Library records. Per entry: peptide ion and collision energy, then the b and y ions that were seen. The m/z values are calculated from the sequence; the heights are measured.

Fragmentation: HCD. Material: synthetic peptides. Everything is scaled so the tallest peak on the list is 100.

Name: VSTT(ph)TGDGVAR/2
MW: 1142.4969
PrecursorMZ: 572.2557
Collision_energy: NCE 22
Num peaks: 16
175.1190 10 y1+
187.1077 19 b2+
246.1561 19 y2+
402.2459 16 y4+
469.1694 7 b4+
479.2055 49 y9++
517.2729 10 y5+
522.7215 47 y10++
570.2171 12 b5+
574.2944 100 y6+
675.3420 31 y7+
742.2655 7 b7+
856.3560 17 y8+
898.3553 6 b9+
957.4037 24 y9+
1044.4358 18 y10+

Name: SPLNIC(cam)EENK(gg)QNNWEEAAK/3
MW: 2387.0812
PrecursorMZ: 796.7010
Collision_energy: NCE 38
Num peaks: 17
147.1128 68 y1+
185.0921 100 b2+
218.1499 57 y2+
289.1870 63 y3+
298.1761 53 b3+
412.2191 88 b4+
418.2296 59 y4+
525.3031 33 b5+
547.2722 59 y5+
685.3338 8 b6+
733.3515 58 y6+
847.3945 33 y7+
943.4189 10 b8+
961.4374 45 y8+
1057.4619 9 b9+
1089.4960 27 y9+
1331.6339 8 y10+

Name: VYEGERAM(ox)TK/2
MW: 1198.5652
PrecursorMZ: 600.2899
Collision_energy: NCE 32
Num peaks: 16
147.1128 20 y1+
248.1605 16 y2+
263.1390 50 b2+
392.1816 7 b3+
395.1959 5 y3+
404.7027 14 y7++
466.2330 5 y4+
469.2240 25 y8++
550.7557 84 y9++
622.3341 7 y5+
734.3468 5 b6+
808.3982 55 y7+
937.4407 100 y8+
952.4193 11 b8+
1053.4669 7 b9+
1100.5040 39 y9+

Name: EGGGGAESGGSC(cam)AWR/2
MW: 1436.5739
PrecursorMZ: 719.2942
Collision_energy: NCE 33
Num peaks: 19
175.1190 14 y1+
187.0713 3 b2+
244.0928 3 b3+
301.1143 2 b4+
358.1357 2 b5+
361.1983 12 y2+
429.1729 5 b6+
432.2354 8 y3+
558.2155 2 b7+
592.2661 10 y4+
679.2980 9 y5+
736.3195 19 y6+
793.3410 60 y7+
880.3730 100 y8+
1009.4156 58 y9+
1080.4528 14 y10+
1137.4742 11 y11+
1194.4956 5 y12+
1251.5171 2 y13+

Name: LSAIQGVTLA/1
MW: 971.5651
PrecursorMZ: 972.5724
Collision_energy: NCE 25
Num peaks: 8
272.1605 11 b3+
385.2445 26 b4+
513.3031 47 b5+
570.3246 37 b6+
588.3351 40 y6+
669.3930 100 b7+
770.4407 54 b8+
883.5247 54 b9+

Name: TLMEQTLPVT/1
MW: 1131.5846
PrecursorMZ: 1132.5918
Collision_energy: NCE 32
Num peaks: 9
215.1390 88 b2+
316.1867 100 y3+
346.1795 40 b3+
429.2708 35 y4+
475.2221 80 b4+
603.2807 51 b5+
704.3284 63 b6+
787.4196 18 y7+
817.4124 17 b7+

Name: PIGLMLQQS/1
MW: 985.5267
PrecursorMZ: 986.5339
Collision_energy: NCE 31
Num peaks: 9
211.1441 24 b2+
234.1084 16 y2+
268.1656 67 b3+
362.1670 13 y3+
381.2496 100 b4+
512.2901 92 b5+
625.3742 54 b6+
753.4327 31 b7+
881.4913 16 b8+

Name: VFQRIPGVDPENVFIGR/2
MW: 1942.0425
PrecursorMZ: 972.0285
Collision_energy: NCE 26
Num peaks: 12
175.1190 2 y1+
531.3038 5 b4+
644.3879 4 b5+
705.4042 4 y6+
726.3857 2 b13++
897.5305 2 b8+
931.4996 100 y8+
1012.5574 92 b9+
1046.5265 2 y9+
1238.6528 3 b11+
1299.6692 10 y12+
1412.7533 2 y13+

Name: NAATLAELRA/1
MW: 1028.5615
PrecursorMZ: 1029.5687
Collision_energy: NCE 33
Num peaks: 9
186.0873 19 b2+
246.1561 13 y2+
257.1244 19 b3+
358.1721 35 b4+
359.2401 100 y3+
471.2562 16 b5+
542.2933 30 b6+
671.3359 18 b7+
940.5211 50 b9+

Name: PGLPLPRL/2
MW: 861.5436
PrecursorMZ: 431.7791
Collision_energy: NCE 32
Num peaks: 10
132.1019 2 y1+
155.0815 62 b2+
268.1656 13 b3+
298.2000 6 y5++
365.2183 1 b4+
385.2558 11 y3+
498.3398 4 y4+
595.3926 100 y5+
708.4767 7 y6+
765.4981 27 y7+

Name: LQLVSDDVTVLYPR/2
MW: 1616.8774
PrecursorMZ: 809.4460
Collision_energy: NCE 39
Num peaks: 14
175.1190 7 y1+
242.1499 100 b2+
272.1717 18 y2+
355.2340 23 b3+
435.2350 12 y3+
548.3191 9 y4+
647.3875 6 y5+
748.4352 12 y6+
847.5036 23 y7+
962.5306 15 y8+
1077.5575 10 y9+
1164.5895 41 y10+
1263.6580 24 y11+
1376.7421 22 y12+

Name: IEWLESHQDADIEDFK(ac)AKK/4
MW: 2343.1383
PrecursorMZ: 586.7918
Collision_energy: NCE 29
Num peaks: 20
147.1128 6 y1+
243.1339 96 b2+
332.2130 30 y5++
389.7265 10 y6++
429.2133 12 b3+
454.2478 11 y7++
510.7899 24 y8++
516.3504 22 y4+
558.6092 11 y14+++
601.6234 20 y15+++
639.3181 53 y16+++
663.4188 12 y5+
701.3445 100 y17+++
725.3646 8 y12++
778.4457 32 y6+
793.8941 11 y13++
837.4101 38 y14++
901.9314 68 y15++
907.4883 36 y7+
958.4734 38 y16++

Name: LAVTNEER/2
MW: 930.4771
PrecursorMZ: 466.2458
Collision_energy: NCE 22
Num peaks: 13
175.1190 3 y1+
185.1284 100 b2+
284.1969 23 b3+
304.1616 7 y2+
324.6510 2 y5++
374.1852 58 y6++
385.2445 6 b4+
409.7038 5 y7++
433.2041 5 y3+
547.2471 22 y4+
648.2947 72 y5+
747.3632 80 y6+
818.4003 22 y7+

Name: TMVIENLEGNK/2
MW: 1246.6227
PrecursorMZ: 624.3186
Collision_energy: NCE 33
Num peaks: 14
147.1128 3 y1+
233.0954 100 b2+
261.1557 4 y2+
318.1772 19 y3+
332.1638 31 b3+
445.2479 2 b4+
447.2198 14 y4+
458.7404 2 y8++
560.3038 7 y5+
674.3468 17 y6+
803.3893 41 y7+
916.4734 49 y8+
987.4816 1 b9+
1015.5419 41 y9+